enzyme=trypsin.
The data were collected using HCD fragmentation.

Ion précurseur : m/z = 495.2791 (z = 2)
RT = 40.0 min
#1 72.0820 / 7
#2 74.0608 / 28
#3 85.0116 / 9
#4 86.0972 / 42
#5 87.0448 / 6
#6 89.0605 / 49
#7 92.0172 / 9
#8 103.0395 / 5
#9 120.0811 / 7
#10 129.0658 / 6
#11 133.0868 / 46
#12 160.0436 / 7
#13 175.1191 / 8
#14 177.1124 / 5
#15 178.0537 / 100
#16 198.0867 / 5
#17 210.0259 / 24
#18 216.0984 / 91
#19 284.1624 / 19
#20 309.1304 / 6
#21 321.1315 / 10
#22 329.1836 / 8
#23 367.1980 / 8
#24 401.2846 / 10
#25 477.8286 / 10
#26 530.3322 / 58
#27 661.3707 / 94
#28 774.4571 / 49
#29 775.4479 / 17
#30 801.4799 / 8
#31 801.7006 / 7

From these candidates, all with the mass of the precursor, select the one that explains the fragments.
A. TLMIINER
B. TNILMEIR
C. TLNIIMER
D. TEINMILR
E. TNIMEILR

Best fit: E

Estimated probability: 0.99
Assignments: 74.0608 is a1; 86.0972 is Imm-L/I; 175.1191 is y1; 198.0867 is b2-H2O; 216.0984 is b2; 329.1836 is b3; 401.2846 is y3; 530.3322 is y4; 661.3707 is y5; 774.4571 is y6